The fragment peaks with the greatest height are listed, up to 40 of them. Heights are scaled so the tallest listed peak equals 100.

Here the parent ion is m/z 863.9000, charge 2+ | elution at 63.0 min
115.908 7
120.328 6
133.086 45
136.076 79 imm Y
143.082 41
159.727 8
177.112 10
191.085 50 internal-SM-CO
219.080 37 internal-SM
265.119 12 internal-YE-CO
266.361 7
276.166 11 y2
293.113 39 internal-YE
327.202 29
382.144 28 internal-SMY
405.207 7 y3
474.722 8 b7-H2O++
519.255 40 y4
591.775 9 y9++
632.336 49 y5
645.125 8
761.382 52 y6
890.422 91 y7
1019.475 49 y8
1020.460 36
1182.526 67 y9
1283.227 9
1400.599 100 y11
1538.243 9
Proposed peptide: [Acetyl]-RKSMYEEEINETR, fairly high
PTMs: acetylation on the N-terminus
Calculated mass: 1725.7992 Da
Precursor mass error: -8.0 ppm
Bonds covered: 9 of 12
Protein: Lamin-B1 (LMNB1, P20700)
Protein positions: 208-220
Protein's organism: Homo sapiens
Precursor neutral mass: 1725.785 Da
Order taken from the database: R1-K2, S3-M4, T12-R13

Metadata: Biological source: Homo sapiens. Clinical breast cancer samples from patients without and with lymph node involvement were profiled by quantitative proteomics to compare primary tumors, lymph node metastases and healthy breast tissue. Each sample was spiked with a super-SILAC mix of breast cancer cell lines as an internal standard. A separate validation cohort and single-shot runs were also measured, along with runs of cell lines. Recorded for this sample: strain: MCF7; material: cell line. The spectra were recorded with HCD fragmentation.